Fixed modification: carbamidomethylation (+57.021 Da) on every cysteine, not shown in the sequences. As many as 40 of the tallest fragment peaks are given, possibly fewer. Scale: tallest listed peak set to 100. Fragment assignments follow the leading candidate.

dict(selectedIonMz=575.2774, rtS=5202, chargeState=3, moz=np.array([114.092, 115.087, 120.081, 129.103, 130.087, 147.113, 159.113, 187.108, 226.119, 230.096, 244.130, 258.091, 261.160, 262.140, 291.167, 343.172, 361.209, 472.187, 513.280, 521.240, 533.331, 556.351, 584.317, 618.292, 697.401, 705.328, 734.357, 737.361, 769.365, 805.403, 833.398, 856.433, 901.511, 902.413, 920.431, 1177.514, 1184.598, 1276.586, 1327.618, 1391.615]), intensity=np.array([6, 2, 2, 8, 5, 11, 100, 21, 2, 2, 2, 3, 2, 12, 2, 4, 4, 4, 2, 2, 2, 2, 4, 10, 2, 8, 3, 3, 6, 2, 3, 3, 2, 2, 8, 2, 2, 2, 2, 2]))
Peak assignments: 147.113 y1 +K | 262.140 y2 +D | 361.209 y3 +V | 521.240 y4 +C | 618.292 y5 +P | 705.328 y6 +S | 769.365 y13++ | 187.108 b2 +SV | 920.431 b8 | 129.103 y1-H2O | 130.087 y1-NH3 | 244.130 y2-H2O | 737.361 y13-CH4SO++ | 856.433 b8-CH4SO | 902.413 b8-H2O | 159.113 a2 | 230.096 int PC-CO | 258.091 int PC | 343.172 int EGR | 472.187 int PCVD | 120.081 immonium F
Peptide matches:
1. SVEGRPM[Oxidation]FVSPCVDK 99%
Mods: oxidation on M7
Elemental formula: C73H118N20O24S2
Mass error: +2.0 ppm
Explained intensity: 83%
Backbone bonds with an ion: 8 of 14
Source protein: Spliceosome associated factor 3, U4/U6 recycling protein (SART3, Q15020)
Species: Homo sapiens
Neutral mass: 1722.810 Da
Residues the ladder does not order: S1-V2, E3-F8

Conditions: Species: Homo sapiens. Recorded for this sample: strain: HEK293T; material: cells; method: Q Exactive, data-dependent MS/MS. The proteins had been digested by trypsin. Precursor fragmentation: HCD.